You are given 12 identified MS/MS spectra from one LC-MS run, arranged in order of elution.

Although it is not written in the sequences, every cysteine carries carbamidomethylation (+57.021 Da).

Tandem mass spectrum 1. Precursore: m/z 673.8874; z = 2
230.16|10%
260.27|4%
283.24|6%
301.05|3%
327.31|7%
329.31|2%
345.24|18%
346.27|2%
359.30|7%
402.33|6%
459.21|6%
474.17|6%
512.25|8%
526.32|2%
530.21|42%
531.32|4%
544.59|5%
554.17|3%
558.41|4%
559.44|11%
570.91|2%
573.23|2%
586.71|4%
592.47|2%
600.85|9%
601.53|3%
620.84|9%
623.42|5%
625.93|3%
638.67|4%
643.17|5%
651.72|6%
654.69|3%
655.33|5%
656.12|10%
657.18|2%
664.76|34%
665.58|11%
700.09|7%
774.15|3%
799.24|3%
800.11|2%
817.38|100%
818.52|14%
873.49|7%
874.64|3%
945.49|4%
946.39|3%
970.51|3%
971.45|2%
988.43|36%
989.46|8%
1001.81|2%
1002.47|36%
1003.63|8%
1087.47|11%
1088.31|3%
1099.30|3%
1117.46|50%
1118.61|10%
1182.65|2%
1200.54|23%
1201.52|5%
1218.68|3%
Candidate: TKDGKPFVDVLK (0.99)
Monoisotopic mass: 1345.7606 Da | Share of listed intensity explained: 77% | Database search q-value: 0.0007 | Precursor neutral mass: 1345.760 Da | Order taken from the database: P6-F7
Peaks accounted for: [(230.16, "b2"), (260.27, "y2"), (345.24, "b3"), (359.30, "y3"), (474.17, "y4"), (512.25, "b5-H2O"), (530.21, "b5"), (531.32, "b5 13C"), (559.44, "y10²⁺"), (573.23, "y5"), (600.85, "b11²⁺"), (623.42, "y11²⁺"), (664.76, "prec-H2O²⁺"), (817.38, "y7"), (818.52, "y7 13C"), (873.49, "b8"), (874.64, "b8 13C"), (945.49, "y8"), (946.39, "y8 13C"), (970.51, "b9-H2O"), (988.43, "b9"), (989.46, "b9 13C"), (1002.47, "y9"), (1003.63, "y9 13C"), (1087.47, "b10"), (1088.31, "b10 13C"), (1117.46, "y10"), (1118.61, "y10 13C"), (1182.65, "b11-H2O"), (1200.54, "b11"), (1201.52, "b11 13C")]

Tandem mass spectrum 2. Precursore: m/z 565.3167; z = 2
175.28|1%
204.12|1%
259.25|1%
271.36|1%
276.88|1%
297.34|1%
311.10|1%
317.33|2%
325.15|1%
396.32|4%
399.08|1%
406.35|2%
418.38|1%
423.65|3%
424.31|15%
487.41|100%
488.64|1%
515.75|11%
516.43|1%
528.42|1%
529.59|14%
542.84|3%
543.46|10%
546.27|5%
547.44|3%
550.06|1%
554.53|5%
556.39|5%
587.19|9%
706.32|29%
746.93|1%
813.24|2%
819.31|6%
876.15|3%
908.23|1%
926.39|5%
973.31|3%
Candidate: VGPGLYPEIGK (0.99)
Monoisotopic mass: 1128.6179 Da | Share of listed intensity explained: 76% | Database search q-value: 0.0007 | Precursor neutral mass: 1128.619 Da | Order taken from the database: P7-I9, G10-K11
Peaks accounted for: [(424.31, "b5"), (487.41, "y9²⁺"), (515.75, "y10²⁺"), (543.46, "y5"), (556.39, "prec-H2O²⁺"), (587.19, "b6"), (706.32, "y6"), (819.31, "y7"), (876.15, "y8"), (926.39, "b9"), (973.31, "y9")]

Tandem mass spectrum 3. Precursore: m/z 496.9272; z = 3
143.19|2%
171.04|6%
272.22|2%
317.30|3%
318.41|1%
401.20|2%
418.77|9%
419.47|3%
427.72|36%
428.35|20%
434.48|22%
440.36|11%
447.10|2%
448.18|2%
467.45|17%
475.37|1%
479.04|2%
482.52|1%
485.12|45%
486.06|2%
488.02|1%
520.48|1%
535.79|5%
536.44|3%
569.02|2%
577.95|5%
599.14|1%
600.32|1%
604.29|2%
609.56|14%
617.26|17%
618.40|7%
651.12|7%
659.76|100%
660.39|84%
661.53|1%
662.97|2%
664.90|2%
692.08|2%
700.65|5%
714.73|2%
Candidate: AVTFTDLHTADGLK (0.99)
Monoisotopic mass: 1487.7620 Da | Share of listed intensity explained: 67% | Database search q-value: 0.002 | Precursor neutral mass: 1487.760 Da | Order taken from the database: A1-V2, T5-D6, L7-D11, G12-K14
Peaks accounted for: [(143.19, "a2"), (171.04, "b2"), (317.30, "y3"), (418.77, "y8-H2O²⁺"), (427.72, "y8²⁺"), (434.48, "b8-H2O²⁺ or y12-H2O³⁺"), (440.36, "y12³⁺"), (467.45, "y13-H2O³⁺"), (485.12, "y9²⁺ or b9-H2O²⁺"), (535.79, "y10²⁺"), (577.95, "b11-H2O²⁺"), (609.56, "y11²⁺"), (617.26, "b6-H2O"), (618.40, "b6-H2O 13C"), (659.76, "y12²⁺"), (700.65, "y13-H2O²⁺")]

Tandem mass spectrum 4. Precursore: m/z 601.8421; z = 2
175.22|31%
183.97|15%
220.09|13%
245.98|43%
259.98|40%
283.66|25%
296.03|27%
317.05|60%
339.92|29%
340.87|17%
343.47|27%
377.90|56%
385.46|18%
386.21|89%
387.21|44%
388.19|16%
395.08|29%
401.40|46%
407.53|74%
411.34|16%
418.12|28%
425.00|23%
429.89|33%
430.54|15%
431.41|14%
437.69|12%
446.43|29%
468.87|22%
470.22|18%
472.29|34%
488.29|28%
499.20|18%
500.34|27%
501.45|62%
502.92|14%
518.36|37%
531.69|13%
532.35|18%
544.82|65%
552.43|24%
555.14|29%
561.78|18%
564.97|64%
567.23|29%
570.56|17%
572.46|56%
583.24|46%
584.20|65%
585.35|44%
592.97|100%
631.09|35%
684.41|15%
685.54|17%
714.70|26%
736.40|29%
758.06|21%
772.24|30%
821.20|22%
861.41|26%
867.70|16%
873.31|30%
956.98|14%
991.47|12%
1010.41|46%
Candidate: LSETSLAALAAR (0.99)
Monoisotopic mass: 1201.6667 Da | Share of listed intensity explained: 28% | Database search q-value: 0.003 | Precursor neutral mass: 1201.670 Da | Order taken from the database: L1-E3
Peaks accounted for: [(175.22, "y1"), (245.98, "y2"), (317.05, "y3"), (429.89, "y4"), (501.45, "y5 or y10²⁺"), (555.14, "y6-NH3"), (572.46, "y6"), (592.97, "prec-H2O²⁺"), (631.09, "b6"), (685.54, "y7"), (772.24, "y8"), (873.31, "y9"), (1010.41, "b11-H2O")]

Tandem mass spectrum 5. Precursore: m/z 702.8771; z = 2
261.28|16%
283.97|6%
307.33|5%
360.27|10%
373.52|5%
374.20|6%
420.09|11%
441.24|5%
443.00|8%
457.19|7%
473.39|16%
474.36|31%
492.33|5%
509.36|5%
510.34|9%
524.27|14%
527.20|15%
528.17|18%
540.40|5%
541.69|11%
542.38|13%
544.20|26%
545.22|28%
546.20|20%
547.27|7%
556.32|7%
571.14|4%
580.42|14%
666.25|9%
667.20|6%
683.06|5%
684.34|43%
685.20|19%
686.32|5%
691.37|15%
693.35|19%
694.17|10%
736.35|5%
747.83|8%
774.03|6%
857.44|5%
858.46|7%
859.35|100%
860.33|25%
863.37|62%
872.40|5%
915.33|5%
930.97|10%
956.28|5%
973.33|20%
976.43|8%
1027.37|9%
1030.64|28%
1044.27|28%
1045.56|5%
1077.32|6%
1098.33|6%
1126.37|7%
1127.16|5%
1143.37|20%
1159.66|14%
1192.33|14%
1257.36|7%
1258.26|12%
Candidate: LVDTLGGDTILCK (0.90)
Monoisotopic mass: 1403.7330 Da | Share of listed intensity explained: 16% | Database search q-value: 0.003 | Precursor neutral mass: 1403.740 Da | Order taken from the database: L1-V2, G6-T9, C12-K13
Peaks accounted for: [(420.09, "y3"), (524.27, "b5-H2O"), (542.38, "b5"), (571.14, "a6"), (863.37, "y8"), (872.40, "b9"), (976.43, "y9"), (1077.32, "y10"), (1098.33, "b11"), (1192.33, "y11")]

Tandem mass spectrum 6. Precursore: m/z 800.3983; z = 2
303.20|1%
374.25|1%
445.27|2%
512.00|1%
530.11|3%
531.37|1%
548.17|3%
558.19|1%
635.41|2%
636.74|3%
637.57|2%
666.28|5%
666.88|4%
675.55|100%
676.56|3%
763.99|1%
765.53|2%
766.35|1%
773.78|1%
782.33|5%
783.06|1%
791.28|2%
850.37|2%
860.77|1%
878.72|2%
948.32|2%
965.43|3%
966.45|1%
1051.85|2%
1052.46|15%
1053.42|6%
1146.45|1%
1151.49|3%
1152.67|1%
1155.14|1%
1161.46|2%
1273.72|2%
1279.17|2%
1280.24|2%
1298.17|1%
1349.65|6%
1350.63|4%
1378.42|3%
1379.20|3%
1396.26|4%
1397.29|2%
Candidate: SYPTVSDEYLAAVGK (0.99)
Monoisotopic mass: 1598.7828 Da | Share of listed intensity explained: 70% | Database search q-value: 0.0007 | Precursor neutral mass: 1598.782 Da | Order taken from the database: S1-Y2, P3-T4, D7-K15
Peaks accounted for: [(530.11, "b5-H2O"), (548.17, "b5"), (666.28, "y13-H2O²⁺"), (675.55, "y13²⁺"), (791.28, "prec-H2O²⁺"), (965.43, "y9"), (966.45, "y9 13C"), (1052.46, "y10"), (1053.42, "y10 13C"), (1151.49, "y11"), (1152.67, "y11 13C"), (1349.65, "y13"), (1350.63, "y13 13C")]

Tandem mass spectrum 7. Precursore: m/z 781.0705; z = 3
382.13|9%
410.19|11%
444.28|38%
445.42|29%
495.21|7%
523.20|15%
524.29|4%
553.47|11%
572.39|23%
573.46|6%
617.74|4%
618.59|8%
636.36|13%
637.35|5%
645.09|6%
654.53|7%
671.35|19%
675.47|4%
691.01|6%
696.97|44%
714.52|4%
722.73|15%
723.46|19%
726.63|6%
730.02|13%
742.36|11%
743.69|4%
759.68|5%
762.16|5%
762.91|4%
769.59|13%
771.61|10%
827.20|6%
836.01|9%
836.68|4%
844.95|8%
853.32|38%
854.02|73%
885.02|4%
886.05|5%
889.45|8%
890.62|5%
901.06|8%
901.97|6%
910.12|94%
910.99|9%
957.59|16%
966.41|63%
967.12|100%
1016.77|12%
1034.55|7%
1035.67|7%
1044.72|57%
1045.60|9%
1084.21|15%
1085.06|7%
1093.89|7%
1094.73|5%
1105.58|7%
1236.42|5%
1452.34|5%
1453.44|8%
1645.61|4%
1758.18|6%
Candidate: GPVGVILFNHSDTDFAVKPGDR (0.99)
Monoisotopic mass: 2340.1862 Da | Share of listed intensity explained: 59% | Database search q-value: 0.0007 | Precursor neutral mass: 2340.190 Da | Order taken from the database: G1-P2, G4-V5, F8-N9, S11-D12, T13-D14, P19-D21
Peaks accounted for: [(382.13, "a5"), (410.19, "b5"), (444.28, "y4"), (523.20, "b6"), (524.29, "b6 13C"), (553.47, "y10²⁺"), (572.39, "y5"), (573.46, "y5 13C"), (636.36, "b7"), (637.35, "b7 13C"), (654.53, "y12²⁺"), (671.35, "y6"), (696.97, "y19³⁺"), (722.73, "y13²⁺"), (730.02, "y20³⁺"), (742.36, "y7"), (836.01, "b16²⁺"), (853.32, "y15²⁺"), (889.45, "y8"), (890.62, "y8 13C"), (901.06, "y16-H2O²⁺"), (910.12, "y16²⁺"), (957.59, "y17-H2O²⁺"), (966.41, "y17²⁺"), (1034.55, "b10"), (1035.67, "y19-H2O²⁺"), (1044.72, "y19²⁺"), (1084.21, "b21²⁺"), (1093.89, "y20²⁺"), (1105.58, "y10")]

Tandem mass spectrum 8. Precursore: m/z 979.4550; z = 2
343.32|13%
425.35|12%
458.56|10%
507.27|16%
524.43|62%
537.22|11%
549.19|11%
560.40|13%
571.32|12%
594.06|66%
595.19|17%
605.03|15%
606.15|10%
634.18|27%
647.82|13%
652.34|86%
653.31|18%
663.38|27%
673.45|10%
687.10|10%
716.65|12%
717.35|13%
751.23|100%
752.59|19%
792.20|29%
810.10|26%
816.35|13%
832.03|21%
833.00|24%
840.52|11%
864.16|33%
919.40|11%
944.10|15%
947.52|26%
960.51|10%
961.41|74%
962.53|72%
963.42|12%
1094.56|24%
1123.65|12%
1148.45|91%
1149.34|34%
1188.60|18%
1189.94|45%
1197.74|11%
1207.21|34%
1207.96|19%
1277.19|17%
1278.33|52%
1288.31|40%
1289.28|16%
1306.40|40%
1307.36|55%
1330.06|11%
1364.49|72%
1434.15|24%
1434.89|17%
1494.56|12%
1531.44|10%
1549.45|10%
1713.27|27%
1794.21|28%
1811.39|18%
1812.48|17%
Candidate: DYGEESEGLNIVQDYVK (0.99)
Monoisotopic mass: 1956.8953 Da | Share of listed intensity explained: 50% | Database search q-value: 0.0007 | Precursor neutral mass: 1956.895 Da | Order taken from the database: D1-Y2, G3-E5, S6-E7, G8-N10, Y15-V16
Peaks accounted for: [(524.43, "y4"), (594.06, "b5"), (595.19, "b5 13C"), (634.18, "y5-H2O"), (652.34, "y5"), (653.31, "y5 13C"), (751.23, "y6"), (792.20, "b7-H2O"), (810.10, "b7"), (840.52, "y15²⁺"), (864.16, "y7"), (1148.45, "y10"), (1149.34, "y10 13C"), (1207.21, "b11"), (1288.31, "b12-H2O"), (1289.28, "b12-H2O 13C"), (1306.40, "b12"), (1364.49, "y12"), (1531.44, "b14-H2O"), (1549.45, "b14"), (1811.39, "b16"), (1812.48, "b16 13C")]

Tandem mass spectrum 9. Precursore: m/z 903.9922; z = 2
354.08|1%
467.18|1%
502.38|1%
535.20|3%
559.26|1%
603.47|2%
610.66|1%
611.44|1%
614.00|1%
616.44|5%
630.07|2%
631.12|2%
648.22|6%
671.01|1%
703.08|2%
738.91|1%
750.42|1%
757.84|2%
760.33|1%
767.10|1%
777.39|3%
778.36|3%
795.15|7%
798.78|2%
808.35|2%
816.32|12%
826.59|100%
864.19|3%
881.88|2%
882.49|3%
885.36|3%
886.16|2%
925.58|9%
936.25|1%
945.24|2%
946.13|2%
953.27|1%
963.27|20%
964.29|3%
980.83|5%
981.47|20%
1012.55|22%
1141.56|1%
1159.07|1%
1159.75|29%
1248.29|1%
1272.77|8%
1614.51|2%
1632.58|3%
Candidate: YEGGQIFSVPLGGTILR (0.99)
Monoisotopic mass: 1805.9676 Da | Share of listed intensity explained: 80% | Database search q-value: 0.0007 | Precursor neutral mass: 1805.970 Da | Order taken from the database: Y1-E2, G3-Q5, P10-L11, T14-R17
Peaks accounted for: [(502.38, "y4"), (535.20, "b5"), (616.44, "y6"), (631.12, "b6-NH3"), (648.22, "b6"), (757.84, "y15²⁺"), (777.39, "b7-H2O"), (778.36, "b7-NH3"), (795.15, "b7"), (826.59, "y8"), (864.19, "b8-H2O"), (882.49, "b8"), (925.58, "y9"), (963.27, "b9-H2O"), (964.29, "b9-H2O 13C"), (981.47, "b9"), (1012.55, "y10"), (1159.75, "y11"), (1272.77, "y12")]

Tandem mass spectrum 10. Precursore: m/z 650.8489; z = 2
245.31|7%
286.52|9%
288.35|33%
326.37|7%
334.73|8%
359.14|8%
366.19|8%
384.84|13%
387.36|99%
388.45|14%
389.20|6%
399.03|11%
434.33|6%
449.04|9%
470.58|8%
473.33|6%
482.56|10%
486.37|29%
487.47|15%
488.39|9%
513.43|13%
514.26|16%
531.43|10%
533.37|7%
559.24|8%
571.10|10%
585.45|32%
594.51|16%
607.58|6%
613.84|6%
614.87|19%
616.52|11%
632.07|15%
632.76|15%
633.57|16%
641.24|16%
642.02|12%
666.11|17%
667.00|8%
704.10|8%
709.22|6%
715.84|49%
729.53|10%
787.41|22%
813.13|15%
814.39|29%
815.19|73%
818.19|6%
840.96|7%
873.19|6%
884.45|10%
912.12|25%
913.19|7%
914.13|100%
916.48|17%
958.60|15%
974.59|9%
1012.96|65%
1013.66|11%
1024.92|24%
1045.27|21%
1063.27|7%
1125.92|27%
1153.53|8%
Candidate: (ac)-AAAEEMAVVVLR (0.99)
Monoisotopic mass: 1299.6857 Da | Share of listed intensity explained: 39% | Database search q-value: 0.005 | Precursor neutral mass: 1299.683 Da | Order taken from the database: A2-E4, M6-A7, L11-R12
Peaks accounted for: [(288.35, "y2"), (387.36, "y3"), (388.45, "y3 13C"), (486.37, "y4"), (514.26, "b5"), (585.45, "y5"), (594.51, "y11²⁺"), (787.41, "y7"), (815.19, "b8"), (914.13, "b9"), (916.48, "y8")]

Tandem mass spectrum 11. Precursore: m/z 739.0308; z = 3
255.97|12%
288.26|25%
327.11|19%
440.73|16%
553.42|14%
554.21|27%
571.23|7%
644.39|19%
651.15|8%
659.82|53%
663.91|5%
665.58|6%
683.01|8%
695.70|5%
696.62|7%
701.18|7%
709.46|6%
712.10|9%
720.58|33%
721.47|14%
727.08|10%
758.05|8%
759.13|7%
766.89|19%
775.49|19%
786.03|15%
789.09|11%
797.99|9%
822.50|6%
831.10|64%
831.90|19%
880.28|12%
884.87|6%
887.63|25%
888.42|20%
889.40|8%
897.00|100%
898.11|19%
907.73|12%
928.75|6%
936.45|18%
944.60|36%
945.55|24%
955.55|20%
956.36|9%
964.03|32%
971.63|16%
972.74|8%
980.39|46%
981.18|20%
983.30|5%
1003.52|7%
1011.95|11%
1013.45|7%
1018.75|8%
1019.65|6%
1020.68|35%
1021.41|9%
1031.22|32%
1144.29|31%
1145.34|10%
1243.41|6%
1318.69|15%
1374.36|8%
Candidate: (ac)-AAAANLEDVPSMDLMNELLR (0.99)
Monoisotopic mass: 2214.0661 Da | Share of listed intensity explained: 47% | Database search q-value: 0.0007 | Precursor neutral mass: 2214.071 Da | Order taken from the database: A1-A3, N5-L6, P10-M12, D13-L14, N16-E17
Peaks accounted for: [(255.97, "b3"), (288.26, "y2"), (327.11, "b4"), (554.21, "b6"), (644.39, "y5"), (659.82, "y11²⁺"), (709.46, "y12²⁺"), (720.58, "b14²⁺"), (758.05, "y13-H2O²⁺"), (766.89, "y13²⁺"), (775.49, "y6"), (822.50, "y14-H2O²⁺"), (831.10, "y14²⁺"), (880.28, "b9-NH3"), (907.73, "b17²⁺"), (944.60, "y16²⁺"), (955.55, "b18-H2O²⁺"), (971.63, "y17-H2O²⁺"), (980.39, "y17²⁺"), (1003.52, "y8"), (1011.95, "b19-H2O²⁺"), (1020.68, "b19²⁺"), (1318.69, "y11")]

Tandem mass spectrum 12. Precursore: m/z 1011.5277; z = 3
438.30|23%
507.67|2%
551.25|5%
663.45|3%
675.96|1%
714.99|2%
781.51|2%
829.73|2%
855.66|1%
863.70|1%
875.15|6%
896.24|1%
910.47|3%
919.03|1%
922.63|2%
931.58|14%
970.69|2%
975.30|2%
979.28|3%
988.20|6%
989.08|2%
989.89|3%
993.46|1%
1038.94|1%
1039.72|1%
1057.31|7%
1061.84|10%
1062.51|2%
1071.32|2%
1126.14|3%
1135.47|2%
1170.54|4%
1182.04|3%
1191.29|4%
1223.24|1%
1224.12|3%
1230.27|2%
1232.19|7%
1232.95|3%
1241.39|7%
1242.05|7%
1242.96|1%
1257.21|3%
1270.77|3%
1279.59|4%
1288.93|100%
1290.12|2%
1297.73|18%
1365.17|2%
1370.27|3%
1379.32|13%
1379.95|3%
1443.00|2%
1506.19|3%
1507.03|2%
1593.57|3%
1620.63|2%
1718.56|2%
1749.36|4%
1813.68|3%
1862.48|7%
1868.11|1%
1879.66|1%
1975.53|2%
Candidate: ELLFCTPGALQYLSGVILFEETLYQK (0.90)
Monoisotopic mass: 3031.5616 Da | Share of listed intensity explained: 63% | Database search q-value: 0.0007 | Precursor neutral mass: 3031.561 Da | Order taken from the database: E1-C5, T6-S14, G15-I17, Q25-K26
Peaks accounted for: [(438.30, "y3"), (551.25, "y4"), (663.45, "b5"), (781.51, "y6"), (910.47, "y7"), (931.58, "b17²⁺"), (1057.31, "y8"), (1061.84, "b19²⁺"), (1126.14, "y20-H2O²⁺"), (1170.54, "y9"), (1182.04, "b21-H2O²⁺"), (1191.29, "b21²⁺"), (1288.93, "b23-H2O²⁺"), (1297.73, "b23²⁺"), (1379.32, "b24²⁺"), (1593.57, "b14")]

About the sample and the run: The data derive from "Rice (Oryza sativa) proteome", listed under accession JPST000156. This sample is of Oryza sativa origin. The sample: material: undifferentiated cultured cells; extract: tryptic digest; fraction: SCX flow-through. Proteolysis: trypsin. The fragmentation method was CID, and the measurements were made on LTQ Orbitrap. Fragment m/z values are accurate only to about 0.5.